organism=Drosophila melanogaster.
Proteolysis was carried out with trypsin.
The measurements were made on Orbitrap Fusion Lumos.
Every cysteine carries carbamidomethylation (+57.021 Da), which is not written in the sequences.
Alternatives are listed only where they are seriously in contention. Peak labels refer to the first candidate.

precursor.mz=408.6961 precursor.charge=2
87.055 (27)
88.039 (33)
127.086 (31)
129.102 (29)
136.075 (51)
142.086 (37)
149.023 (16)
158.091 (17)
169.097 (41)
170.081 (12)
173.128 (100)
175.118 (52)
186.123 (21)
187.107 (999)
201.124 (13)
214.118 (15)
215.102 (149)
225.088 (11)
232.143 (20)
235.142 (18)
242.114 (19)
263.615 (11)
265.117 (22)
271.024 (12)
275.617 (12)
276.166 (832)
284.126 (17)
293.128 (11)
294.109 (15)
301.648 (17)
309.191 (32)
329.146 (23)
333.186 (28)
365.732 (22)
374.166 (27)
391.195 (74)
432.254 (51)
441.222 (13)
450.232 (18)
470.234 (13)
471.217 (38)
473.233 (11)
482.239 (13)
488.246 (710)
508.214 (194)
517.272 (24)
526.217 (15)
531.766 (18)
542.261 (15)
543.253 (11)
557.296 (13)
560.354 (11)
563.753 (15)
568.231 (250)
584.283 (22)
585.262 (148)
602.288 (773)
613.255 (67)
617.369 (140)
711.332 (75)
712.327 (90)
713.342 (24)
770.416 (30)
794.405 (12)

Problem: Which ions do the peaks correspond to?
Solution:
175.12  y(1)+ +R
276.17  y(2)+ +T
391.20  y(3)+ +D
488.25  y(4)+ +P
602.29  y(5)+ +N
301.65  y(5)++
215.10  b(2)+ +DV
329.15  b(3)+ +N
158.09  y(1)-NH3+
374.17  y(3)-NH3+
470.23  y(4)-H2O+
471.22  y(4)-NH3+
584.28  y(5)-H2O+
585.26  y(5)-NH3+
88.04  a(1)+
187.11  a(2)+
186.12  internal VN-CO
214.12  internal VN
87.06  Imm-N

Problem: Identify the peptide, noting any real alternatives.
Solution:
#1 DVNPDTR, firm

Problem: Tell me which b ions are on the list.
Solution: b2 and b3.

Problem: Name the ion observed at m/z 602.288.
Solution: m/z 602.288 is labelled y(5)+, which refers to the last 5 residues (NPDTR), charge 1+.

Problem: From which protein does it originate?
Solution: Histone deacetylase complex subunit SAP18 (Bin1, Q9VEX9), residues 72 to 78.

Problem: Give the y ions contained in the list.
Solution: y1, y2, y3, y4 and y5.